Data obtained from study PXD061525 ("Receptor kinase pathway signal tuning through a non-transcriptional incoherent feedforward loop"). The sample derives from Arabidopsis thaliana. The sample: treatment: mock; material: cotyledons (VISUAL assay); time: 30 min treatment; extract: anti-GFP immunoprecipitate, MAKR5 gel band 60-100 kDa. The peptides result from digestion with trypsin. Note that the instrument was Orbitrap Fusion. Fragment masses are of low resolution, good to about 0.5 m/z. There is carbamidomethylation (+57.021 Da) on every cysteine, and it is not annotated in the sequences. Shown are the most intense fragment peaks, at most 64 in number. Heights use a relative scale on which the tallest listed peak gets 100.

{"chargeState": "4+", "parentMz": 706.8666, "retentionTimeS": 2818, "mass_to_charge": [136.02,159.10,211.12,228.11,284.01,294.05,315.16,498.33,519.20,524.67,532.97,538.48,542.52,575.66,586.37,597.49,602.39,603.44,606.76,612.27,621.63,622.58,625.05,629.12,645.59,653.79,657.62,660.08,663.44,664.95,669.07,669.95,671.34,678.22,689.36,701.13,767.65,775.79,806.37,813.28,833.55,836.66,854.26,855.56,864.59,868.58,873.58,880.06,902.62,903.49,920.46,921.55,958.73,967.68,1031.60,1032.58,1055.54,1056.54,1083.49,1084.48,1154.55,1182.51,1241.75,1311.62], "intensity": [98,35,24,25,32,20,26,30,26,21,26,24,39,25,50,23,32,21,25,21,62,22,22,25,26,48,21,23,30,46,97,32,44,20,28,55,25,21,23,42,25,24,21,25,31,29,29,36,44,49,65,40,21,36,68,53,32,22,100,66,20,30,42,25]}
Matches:
1) RPYWTESYVQWSPLGTYLVTLHK, very strong
PTMs: none
Elemental formula: C135H194N32O35
Theoretical neutral mass: 2823.4384 Da
Error: -0.4 ppm
Matched intensity: 41%
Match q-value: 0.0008
Observed mass: 2823.437 Da
Annotated peaks: 1083.49 b8; 136.02 imm(Y); 1031.60 y9; 1084.48 b8 isotope; 920.46 b7; 621.63 y11^2+; 1032.58 y9 isotope; 664.95 y12^2+ or y17^3+; 1241.75 y11; 921.55 b7 isotope; 967.68 b16-18^2+; 159.10 imm(W); 284.01 y2; 1182.51 b9; 498.33 y4; 873.58 y7; 833.55 b6; 855.56 y7-18; 597.49 y5; 1154.55 a9